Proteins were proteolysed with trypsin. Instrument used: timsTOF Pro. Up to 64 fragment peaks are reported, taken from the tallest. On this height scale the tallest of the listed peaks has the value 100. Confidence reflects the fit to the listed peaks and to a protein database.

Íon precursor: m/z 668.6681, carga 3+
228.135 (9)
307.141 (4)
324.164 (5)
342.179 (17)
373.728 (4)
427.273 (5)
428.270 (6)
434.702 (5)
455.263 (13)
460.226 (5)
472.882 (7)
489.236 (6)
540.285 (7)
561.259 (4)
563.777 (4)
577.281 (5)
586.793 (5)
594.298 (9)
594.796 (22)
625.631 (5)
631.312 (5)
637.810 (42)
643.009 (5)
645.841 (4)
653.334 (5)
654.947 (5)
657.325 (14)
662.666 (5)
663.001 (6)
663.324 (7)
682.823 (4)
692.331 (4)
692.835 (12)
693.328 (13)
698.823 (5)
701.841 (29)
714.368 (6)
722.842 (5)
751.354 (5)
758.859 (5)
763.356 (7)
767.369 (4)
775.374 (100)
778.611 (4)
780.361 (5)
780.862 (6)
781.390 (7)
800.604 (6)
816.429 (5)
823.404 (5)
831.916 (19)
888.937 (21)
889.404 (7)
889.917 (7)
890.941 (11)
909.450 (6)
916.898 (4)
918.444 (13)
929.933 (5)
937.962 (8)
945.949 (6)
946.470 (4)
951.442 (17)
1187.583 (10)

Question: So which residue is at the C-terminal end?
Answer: R = arginine.

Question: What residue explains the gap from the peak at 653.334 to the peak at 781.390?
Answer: The difference is 128.056, which corresponds to glutamine (Q), residue mass 128.059.

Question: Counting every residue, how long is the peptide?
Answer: Length: 17 residues.

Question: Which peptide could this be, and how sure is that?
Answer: LNNIFQSPTAHQSVYER [very strong]

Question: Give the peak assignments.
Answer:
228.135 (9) b2
307.141 (4) ?
324.164 (5) b3-H2O
342.179 (17) b3
373.728 (4) ?
427.273 (5) ?
428.270 (6) ?
434.702 (5) ?
455.263 (13) b4
460.226 (5) ?
472.882 (7) ?
489.236 (6) ?
540.285 (7) ?
561.259 (4) ?
563.777 (4) ?
577.281 (5) ?
586.793 (5) ?
594.298 (9) y10++
594.796 (22) ?
625.631 (5) ?
631.312 (5) ?
637.810 (42) y11++
643.009 (5) ?
645.841 (4) ?
653.334 (5) y5
654.947 (5) ?
657.325 (14) ?
662.666 (5) precursor-H2O+++
663.001 (6) precursor-NH3+++
663.324 (7) ?
682.823 (4) ?
692.331 (4) ?
692.835 (12) y12-H2O++
693.328 (13) y12-NH3++
698.823 (5) ?
701.841 (29) y12++
714.368 (6) ?
722.842 (5) ?
751.354 (5) ?
758.859 (5) ?
763.356 (7) ?
767.369 (4) ?
775.374 (100) y13++
778.611 (4) ?
780.361 (5) ?
780.862 (6) ?
781.390 (7) y6
800.604 (6) ?
816.429 (5) ?
823.404 (5) y14-NH3++
831.916 (19) y14++
888.937 (21) y15++
889.404 (7) ?
889.917 (7) ?
890.941 (11) ?
909.450 (6) ?
916.898 (4) ?
918.444 (13) y7
929.933 (5) ?
937.962 (8) ?
945.949 (6) y16++
946.470 (4) ?
951.442 (17) ?
1187.583 (10) y10

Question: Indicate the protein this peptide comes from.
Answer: RAD50-interacting protein 1 (EDS130_LOCUS7323, A0A813W120, Adineta ricciae), residues 408 to 424; it is shared, with other genes numbering 2.

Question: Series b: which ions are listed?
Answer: b2, b3 and b4.

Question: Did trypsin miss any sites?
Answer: Missed sites: 0.

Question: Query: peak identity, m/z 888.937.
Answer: The annotation at m/z 888.937 is y15++, which stands for the last 15 residues (NIFQSPTAHQSVYER), charge 2+.